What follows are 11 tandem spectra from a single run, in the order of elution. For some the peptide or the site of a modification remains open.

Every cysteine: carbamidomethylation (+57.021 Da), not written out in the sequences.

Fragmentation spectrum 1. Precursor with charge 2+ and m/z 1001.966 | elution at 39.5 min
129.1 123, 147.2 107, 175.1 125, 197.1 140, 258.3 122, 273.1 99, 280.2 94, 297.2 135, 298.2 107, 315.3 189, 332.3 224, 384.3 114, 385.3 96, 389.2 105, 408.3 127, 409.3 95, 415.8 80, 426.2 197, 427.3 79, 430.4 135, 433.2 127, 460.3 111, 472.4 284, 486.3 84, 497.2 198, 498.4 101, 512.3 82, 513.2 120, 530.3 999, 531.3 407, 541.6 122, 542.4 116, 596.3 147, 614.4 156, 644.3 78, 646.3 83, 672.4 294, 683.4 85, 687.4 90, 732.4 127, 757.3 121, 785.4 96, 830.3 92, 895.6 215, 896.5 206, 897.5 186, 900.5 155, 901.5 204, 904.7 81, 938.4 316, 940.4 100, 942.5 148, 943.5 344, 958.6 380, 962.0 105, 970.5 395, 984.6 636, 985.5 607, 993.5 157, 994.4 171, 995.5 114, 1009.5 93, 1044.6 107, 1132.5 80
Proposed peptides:
#1 [Delta:H(2)C(2)]-LGTQANNM[Oxidation]HVYSDPTGQK - 0.90
Modifications: an acetaldehyde adduct on the N-terminus and oxidation on M8 | Explained intensity: 34% | Precursor neutral mass: 2001.917 Da
Labelled peaks: y1 at 147.2 | y3 at 332.3 | y4 at 433.2 | y5 at 530.3 | y7 at 732.4 | y8 at 895.6 | y9 at 994.4 | b2 at 197.1 | b4 at 426.2 | b5 at 497.2 | b9 at 1009.5 | y1-18 at 129.1 | y3-17 at 315.3 | y5-18 at 512.3 | y5-17 at 513.2 | b3-18 at 280.2 | b4-18 at 408.3 | b4 13C at 427.3 | y5 13C at 531.3 | y9 13C at 995.5

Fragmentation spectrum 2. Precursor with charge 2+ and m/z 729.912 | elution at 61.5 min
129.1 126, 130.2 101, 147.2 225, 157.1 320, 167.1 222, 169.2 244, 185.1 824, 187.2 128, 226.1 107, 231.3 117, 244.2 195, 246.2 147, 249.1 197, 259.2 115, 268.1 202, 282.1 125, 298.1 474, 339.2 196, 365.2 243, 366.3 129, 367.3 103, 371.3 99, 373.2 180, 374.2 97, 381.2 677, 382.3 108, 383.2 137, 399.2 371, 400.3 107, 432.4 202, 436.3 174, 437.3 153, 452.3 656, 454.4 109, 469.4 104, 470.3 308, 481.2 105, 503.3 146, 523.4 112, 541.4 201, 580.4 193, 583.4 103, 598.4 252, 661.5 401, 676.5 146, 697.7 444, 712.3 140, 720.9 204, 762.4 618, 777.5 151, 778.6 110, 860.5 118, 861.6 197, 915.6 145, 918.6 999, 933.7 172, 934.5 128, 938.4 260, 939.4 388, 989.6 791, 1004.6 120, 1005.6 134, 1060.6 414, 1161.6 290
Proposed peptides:
#1 [Acetyl]-AALTAAGVTGTASVVK - 0.80
#2 something else - 0.20
Precursor neutral mass: 1457.809 Da
Labelled peaks: y1 at 147.2 | y2 at 246.2 | y4 at 432.4 | y5 at 503.3 | y7 at 661.5 | y8 at 762.4 | y9 at 861.6 | y10 at 918.6 | y11 at 989.6 | y12 at 1060.6 | y13 at 1161.6 | b2 at 185.1 | b3 at 298.1 | b4 at 399.2 | b5 at 470.3 | b6 at 541.4 | b7 at 598.4 | y1-18 at 129.1 | b2-18 at 167.1 | b4-18 at 381.2 | b5-18 at 452.3 | b6-18 at 523.4 | b7-18 at 580.4 | b11-18 at 938.4 | a2 at 157.1 | a4 at 371.3 | parent-18^2 at 720.9 | b4-18 13C at 382.3 | b4 13C at 400.3

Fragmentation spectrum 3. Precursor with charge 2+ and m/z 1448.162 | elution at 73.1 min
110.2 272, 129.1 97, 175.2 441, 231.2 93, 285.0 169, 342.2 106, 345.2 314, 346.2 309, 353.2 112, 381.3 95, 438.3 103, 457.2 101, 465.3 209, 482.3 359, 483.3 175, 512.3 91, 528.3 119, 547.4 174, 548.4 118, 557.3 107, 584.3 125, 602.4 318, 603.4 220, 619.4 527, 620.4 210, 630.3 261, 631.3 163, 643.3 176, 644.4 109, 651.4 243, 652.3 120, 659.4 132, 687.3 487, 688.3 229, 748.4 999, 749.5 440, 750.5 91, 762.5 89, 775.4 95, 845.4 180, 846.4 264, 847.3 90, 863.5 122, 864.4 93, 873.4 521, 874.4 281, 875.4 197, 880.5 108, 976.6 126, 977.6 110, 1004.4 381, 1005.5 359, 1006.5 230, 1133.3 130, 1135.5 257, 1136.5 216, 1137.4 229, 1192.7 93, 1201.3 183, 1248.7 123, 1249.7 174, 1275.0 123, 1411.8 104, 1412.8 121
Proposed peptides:
#1 MVDFHGWMMPLHYGSQLDEHHAVR isolated at M+2 - 0.80
#2 MVDFHGWMMPLHYGSQIDEHHAVR isolated at M+2 - 0.15
The sequence fits with Ile and with Leu.
Precursor neutral mass: 2894.309 Da (M+2 peak)
Labelled peaks (top candidate): y1 at 175.2 | y3 at 345.2 | y4 at 482.3 | y5 at 619.4 | y6 at 748.4 | y7 at 863.5 | y8 at 976.6 | y11 at 1248.7 | y12 at 1411.8 | y20^2 at 1201.3 | b2 at 231.2 | b5 at 630.3 | b6 at 687.3 | b7 at 873.4 | b8 at 1004.4 | b9 at 1135.5 | y7-17 at 846.4 | y4-17 or a4 at 465.3 | y5-17 or a5 at 602.4 | a7 or y7-18 at 845.4 | immonium H at 110.2 | y5 13C at 620.4 | b6 13C at 688.3 | y6 13C at 749.5 | y7-17 13C at 847.3 | b7 13C at 874.4 | b9 13C at 1136.5

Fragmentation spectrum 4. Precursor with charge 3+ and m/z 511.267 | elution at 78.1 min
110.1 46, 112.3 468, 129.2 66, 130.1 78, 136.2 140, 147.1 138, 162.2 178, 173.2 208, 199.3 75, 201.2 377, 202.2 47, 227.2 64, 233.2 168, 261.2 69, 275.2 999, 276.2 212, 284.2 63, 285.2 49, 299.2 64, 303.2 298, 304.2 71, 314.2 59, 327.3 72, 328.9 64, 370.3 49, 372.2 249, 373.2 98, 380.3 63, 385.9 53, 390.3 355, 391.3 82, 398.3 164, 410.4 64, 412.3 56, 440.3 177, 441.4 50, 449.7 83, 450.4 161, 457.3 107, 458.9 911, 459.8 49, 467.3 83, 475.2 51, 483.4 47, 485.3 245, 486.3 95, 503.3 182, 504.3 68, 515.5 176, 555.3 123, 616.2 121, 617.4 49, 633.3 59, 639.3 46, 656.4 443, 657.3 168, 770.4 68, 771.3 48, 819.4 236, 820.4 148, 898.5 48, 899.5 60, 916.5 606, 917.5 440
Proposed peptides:
#1 [Delta:H(2)C(2)]-YLSLLPYTDRHQ - 0.85
#2 something else - 0.15
Modifications: an acetaldehyde adduct on the N-terminus | Explained intensity: 68% | Precursor neutral mass: 1530.779 Da
Labelled peaks: y1 at 147.1 | y2 at 284.2 | y3 at 440.3 | y4 at 555.3 | y5 at 656.4 | y5^2 at 328.9 | y6 at 819.4 | y6^2 at 410.4 | y7 at 916.5 | y7^2 at 458.9 | y8^2 at 515.5 | b2 at 303.2 | b3 at 390.3 | b4 at 503.3 | y1-18 at 129.2 | y1-17 at 130.1 | y5-17 at 639.3 | y7-18 at 898.5 | y7-17 at 899.5 | y7-18^2 at 449.7 | b3-18 at 372.2 | b4-18 at 485.3 | a1 at 162.2 | a2 at 275.2 | immonium H at 110.1 | immonium Y at 136.2 | b3 13C at 391.3 | y3 13C at 441.4 | b4-18 13C at 486.3 | b4 13C at 504.3 | y5 13C at 657.3 | y6 13C at 820.4 | y7 13C at 917.5

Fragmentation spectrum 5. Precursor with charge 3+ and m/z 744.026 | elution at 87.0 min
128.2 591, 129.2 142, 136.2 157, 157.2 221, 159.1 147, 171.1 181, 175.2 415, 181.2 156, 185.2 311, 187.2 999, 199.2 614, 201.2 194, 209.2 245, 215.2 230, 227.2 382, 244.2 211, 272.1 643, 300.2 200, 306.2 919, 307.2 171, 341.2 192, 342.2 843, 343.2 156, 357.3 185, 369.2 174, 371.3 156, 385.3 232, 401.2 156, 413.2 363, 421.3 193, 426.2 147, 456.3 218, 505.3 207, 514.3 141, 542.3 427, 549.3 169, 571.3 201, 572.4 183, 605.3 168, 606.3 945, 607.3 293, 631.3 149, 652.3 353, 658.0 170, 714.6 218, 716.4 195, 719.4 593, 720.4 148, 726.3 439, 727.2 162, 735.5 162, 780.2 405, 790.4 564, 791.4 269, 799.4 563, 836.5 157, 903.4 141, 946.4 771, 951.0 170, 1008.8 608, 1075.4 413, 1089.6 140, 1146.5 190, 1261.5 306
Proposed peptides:
#1 GDVLADGPSTDLGELALGQN[Deamidated]MR - 0.90
Modifications: deamidation on N20 | Explained intensity: 32% | Precursor neutral mass: 2229.056 Da
Labelled peaks: y1 at 175.2 | y2 at 306.2 | y3 at 421.3 | y4 at 549.3 | y5 at 606.3 | y6 at 719.4 | y7 at 790.4 | y8 at 903.4 | y10 at 1089.6 | b3 at 272.1 | b4 at 385.3 | b5 at 456.3 | b6 at 571.3 | y1-18 at 157.2 | a3 at 244.2 | y5 13C at 607.3 | y6 13C at 720.4 | y7 13C at 791.4

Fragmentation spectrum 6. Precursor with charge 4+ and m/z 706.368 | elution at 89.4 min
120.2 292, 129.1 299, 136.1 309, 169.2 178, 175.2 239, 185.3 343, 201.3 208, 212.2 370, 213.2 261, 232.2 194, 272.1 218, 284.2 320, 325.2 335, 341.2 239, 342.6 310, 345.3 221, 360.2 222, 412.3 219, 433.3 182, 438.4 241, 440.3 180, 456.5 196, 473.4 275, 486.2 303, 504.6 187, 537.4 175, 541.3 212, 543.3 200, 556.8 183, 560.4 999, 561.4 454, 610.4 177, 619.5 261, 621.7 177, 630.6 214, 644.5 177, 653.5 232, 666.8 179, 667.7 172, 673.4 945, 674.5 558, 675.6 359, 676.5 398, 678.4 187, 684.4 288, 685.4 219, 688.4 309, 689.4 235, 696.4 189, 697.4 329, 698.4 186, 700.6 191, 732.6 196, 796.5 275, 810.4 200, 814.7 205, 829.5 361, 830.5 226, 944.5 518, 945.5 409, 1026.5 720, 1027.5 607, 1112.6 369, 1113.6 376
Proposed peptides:
#1 DDVRPLNTDPNILVM[Oxidation]PADGVISQLGR isolated at M+1 - 0.99
Modifications: oxidation on M15 | Explained intensity: 39% | Precursor neutral mass: 2821.443 Da (M+1 peak)
Labelled peaks: y1 at 175.2 | y2 at 232.2 | y3 at 345.3 | y4 at 473.4 | y5 at 560.4 | y6 at 673.4 | y8 at 829.5 | y9 at 944.5 | y11 at 1112.6 | y12^2 at 630.6 | b4 at 486.2 | b6 at 696.4 | b7 at 810.4 | b8^2 at 456.5 | b9 at 1026.5 | b11^2 at 619.5 | b13^2 at 732.6 | y5-17 at 543.3 | b6-18 at 678.4 | y5 13C at 561.4 | y8 13C at 830.5

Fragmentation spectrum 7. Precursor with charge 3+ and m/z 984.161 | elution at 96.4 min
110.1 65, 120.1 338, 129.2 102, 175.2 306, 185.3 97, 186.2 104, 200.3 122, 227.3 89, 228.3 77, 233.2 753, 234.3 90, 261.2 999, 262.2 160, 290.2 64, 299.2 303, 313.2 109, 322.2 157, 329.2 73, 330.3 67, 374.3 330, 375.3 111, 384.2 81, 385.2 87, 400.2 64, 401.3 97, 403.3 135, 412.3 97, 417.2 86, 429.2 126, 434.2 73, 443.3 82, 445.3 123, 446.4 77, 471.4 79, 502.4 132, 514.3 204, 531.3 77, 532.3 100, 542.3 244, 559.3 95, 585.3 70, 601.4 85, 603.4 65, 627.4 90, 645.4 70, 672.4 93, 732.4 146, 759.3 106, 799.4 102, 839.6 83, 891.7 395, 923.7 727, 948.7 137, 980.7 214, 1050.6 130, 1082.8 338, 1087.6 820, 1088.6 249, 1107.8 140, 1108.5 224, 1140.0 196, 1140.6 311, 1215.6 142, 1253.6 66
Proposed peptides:
#1 FLLANLN[Deamidated]GFNPATDM[Oxidation]VKPEEMVVLDR - 0.85
#2 FLLANLNGFN[Deamidated]PATDM[Oxidation]VKPEEMVVLDR - 0.10
The peaks do not settle the modification site.
Modifications: deamidation on N7 and oxidation on M15 | Explained intensity: 57% | Precursor neutral mass: 2949.461 Da
Labelled peaks (top candidate): y1 at 175.2 | y2 at 290.2 | y3 at 403.3 | y4 at 502.4 | y5 at 601.4 | y6 at 732.4 | y9 at 1087.6 | y10 at 1215.6 | y14^2 at 839.6 | y16^2 at 923.7 | y17^2 at 980.7 | y19^2 at 1082.8 | y20^2 at 1140.0 | y22^2 at 1253.6 | b2 at 261.2 | b3 at 374.3 | b4 at 445.3 | b5 at 559.3 | b6 at 672.4 | b5-17 at 542.3 | a2 at 233.2 | a5 at 531.3 | immonium F at 120.1 | b3 13C at 375.3

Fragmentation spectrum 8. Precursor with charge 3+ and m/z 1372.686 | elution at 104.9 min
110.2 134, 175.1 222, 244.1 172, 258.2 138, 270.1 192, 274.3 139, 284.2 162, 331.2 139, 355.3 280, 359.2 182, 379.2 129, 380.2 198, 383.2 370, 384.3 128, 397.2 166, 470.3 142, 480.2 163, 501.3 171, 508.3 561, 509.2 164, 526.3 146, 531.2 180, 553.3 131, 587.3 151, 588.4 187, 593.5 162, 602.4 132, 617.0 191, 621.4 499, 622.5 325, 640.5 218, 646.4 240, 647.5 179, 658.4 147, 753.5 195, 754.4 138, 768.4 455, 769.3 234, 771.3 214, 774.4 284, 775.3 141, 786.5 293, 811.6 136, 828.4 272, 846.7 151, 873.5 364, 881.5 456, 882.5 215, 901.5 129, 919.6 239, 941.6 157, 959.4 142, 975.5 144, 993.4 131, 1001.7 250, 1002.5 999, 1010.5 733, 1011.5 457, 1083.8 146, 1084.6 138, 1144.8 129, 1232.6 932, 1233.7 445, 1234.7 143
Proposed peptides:
#1 NQHQIFLEPEGLTSNEIYPN[Deamidated]GISTSLPFDVQMQIVR - 0.60
#2 NQHQIFLEPEGLTSNEIYPNGISTSLPFDVQMQIVR isolated at M+1 - 0.30
#3 NQHQIFLEPEGLTSN[Deamidated]EIYPNGISTSLPFDVQMQIVR - 0.05
Precursor neutral mass: 4115.036 Da
Labelled peaks (top candidate): y1 at 175.1 | y2 at 274.3 | y4^2 at 258.2 | y5 at 646.4 | y6 at 774.4 | y7 at 873.5 | y10 at 1232.6 | y10^2 at 617.0 | y19^2 at 1083.8 | b3 at 380.2 | b4 at 508.3 | b5 at 621.4 | b6 at 768.4 | b7 at 881.5 | b8 at 1010.5 | b16^2 at 919.6 | a4 at 480.2 | immonium H at 110.2 | b4 13C at 509.2 | b6 13C at 769.3 | y6 13C at 775.3 | b7 13C at 882.5 | b8 13C at 1011.5 | y10 13C at 1233.7

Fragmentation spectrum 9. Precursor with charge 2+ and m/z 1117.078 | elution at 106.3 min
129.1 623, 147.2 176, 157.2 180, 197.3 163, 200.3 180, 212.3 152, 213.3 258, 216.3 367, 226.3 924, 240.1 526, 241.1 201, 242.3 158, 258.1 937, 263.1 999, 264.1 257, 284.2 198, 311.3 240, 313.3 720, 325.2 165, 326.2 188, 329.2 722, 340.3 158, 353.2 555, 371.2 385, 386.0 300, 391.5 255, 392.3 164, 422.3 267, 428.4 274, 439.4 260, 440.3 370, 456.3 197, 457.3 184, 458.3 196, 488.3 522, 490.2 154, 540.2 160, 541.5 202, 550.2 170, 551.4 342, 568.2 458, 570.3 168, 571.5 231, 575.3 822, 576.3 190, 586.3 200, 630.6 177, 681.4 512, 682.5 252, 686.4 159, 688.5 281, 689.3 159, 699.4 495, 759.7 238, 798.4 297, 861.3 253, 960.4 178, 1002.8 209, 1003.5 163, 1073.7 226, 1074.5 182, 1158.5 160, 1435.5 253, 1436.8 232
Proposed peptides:
#1 EQISQLVAQYANEALSPKPF - 0.99
Modifications: none | Explained intensity: 43% | Precursor neutral mass: 2232.141 Da
Labelled peaks: y2 at 263.1 | y4 at 488.3 | y5 at 575.3 | y6 at 688.5 | y10 at 1073.7 | b2 at 258.1 | b3 at 371.2 | b4 at 458.3 | b5 at 586.3 | b6 at 699.4 | b7 at 798.4 | b2-18 at 240.1 | b3-18 at 353.2 | b4-18 at 440.3 | b5-18 at 568.2 | b6-18 at 681.4 | y5 13C at 576.3 | b6-18 13C at 682.5 | y6 13C at 689.3 | y10 13C at 1074.5

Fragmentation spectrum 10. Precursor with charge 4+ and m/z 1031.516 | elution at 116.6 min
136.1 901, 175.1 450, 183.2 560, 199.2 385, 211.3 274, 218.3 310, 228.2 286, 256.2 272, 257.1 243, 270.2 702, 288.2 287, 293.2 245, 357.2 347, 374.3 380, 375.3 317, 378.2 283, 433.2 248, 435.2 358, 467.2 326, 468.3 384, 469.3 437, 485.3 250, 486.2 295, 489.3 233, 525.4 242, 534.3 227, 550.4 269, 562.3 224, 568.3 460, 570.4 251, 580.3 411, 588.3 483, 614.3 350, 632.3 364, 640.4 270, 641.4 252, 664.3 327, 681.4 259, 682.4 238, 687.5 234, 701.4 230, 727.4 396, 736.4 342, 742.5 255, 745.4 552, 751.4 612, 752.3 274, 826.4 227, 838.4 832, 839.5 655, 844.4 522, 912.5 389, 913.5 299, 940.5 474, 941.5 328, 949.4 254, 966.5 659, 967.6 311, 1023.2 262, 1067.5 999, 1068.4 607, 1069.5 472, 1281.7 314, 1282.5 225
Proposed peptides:
#1 SSVTEGALVQN[Deamidated]GQASALATVQQLDPIYVDVTQSSNDFLR - 0.60
#2 SSVTEGALVQNGQASALATVQQ[Deamidated]LDPIYVDVTQSSNDFLR - 0.05
#3 SSVTEGALVQNGQ[Deamidated]ASALATVQQLDPIYVDVTQSSNDFLR - 0.05
#4 SSVTEGALVQNGQASALATVQ[Deamidated]QLDPIYVDVTQSSNDFLR - 0.05
#5 something else - 0.25
The peaks do not settle the modification site.
Precursor neutral mass: 4122.035 Da
Labelled peaks (top candidate): y2 at 288.2 | y3 at 435.2 | y3^2 at 218.3 | y4 at 550.4 | y5 at 664.3 | y6 at 751.4 | y7 at 838.4 | y8 at 966.5 | y9 at 1067.5 | y9^2 at 534.3 | y11 at 1281.7 | b7 at 632.3 | b8 at 745.4 | b9 at 844.4 | y2-18 at 270.2 | y8-17 at 949.4 | b3-18 at 256.2 | b4-18 at 357.2 | b5-18 at 486.2 | b7-18 at 614.3 | b8-18 at 727.4 | b9-18 at 826.4 | y1 or b2 at 175.1 | immonium Y at 136.1 | y6 13C at 752.3 | y8 13C at 967.6 | y9 13C at 1068.4 | y11 13C at 1282.5

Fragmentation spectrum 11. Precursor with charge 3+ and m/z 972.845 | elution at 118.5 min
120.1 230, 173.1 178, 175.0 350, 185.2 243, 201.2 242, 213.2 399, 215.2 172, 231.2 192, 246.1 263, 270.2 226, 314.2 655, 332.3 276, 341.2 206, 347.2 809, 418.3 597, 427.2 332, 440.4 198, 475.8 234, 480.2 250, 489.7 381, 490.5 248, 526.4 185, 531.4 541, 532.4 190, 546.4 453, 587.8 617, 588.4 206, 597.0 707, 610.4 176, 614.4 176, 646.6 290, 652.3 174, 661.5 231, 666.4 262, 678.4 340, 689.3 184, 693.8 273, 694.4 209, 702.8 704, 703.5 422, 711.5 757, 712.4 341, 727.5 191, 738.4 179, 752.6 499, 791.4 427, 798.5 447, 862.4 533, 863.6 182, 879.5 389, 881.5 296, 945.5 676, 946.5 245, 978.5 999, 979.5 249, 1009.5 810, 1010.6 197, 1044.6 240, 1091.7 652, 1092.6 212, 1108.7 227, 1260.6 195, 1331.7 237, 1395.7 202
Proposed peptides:
#1 IVLM[Oxidation]HTPAVLTETVADTVMALM[Dioxidation]LATAR - 0.75
#2 IVLM[Oxidation]HTPAVLTETVADTVM[Dioxidation]ALMLATAR - 0.10
The peaks do not settle the modification site.
Precursor neutral mass: 2915.513 Da
Labelled peaks (top candidate): y1 at 175.0 | y2 at 246.1 | y3 at 347.2 | y4 at 418.3 | y5 at 531.4 | y6 at 694.4 | y9 at 1009.5 | y10 at 1108.7 | y13 at 1395.7 | y15^2 at 798.5 | b2 at 213.2 | b5 at 610.4 | b6 at 711.5 | b8 at 879.5 | b8^2 at 440.4 | b9 at 978.5 | b9^2 at 489.7 | b10 at 1091.7 | b10^2 at 546.4 | b11^2 at 597.0 | b12^2 at 661.5 | y13-18^2 at 689.3 | b14-18^2 at 752.6 | b18-18^2 at 945.5 | a2 at 185.2 | y5 13C at 532.4 | b6 13C at 712.4 | b9 13C at 979.5 | y9 13C at 1010.6 | b10 13C at 1092.6

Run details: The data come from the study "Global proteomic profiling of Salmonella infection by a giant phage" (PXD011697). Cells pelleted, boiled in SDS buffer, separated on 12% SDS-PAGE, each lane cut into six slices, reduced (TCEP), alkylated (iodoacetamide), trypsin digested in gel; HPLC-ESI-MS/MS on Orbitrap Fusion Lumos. Digestion of the proteins employed trypsin. The instrument was Orbitrap Fusion Lumos. Fragment masses are of low resolution, good to about 0.5 m/z.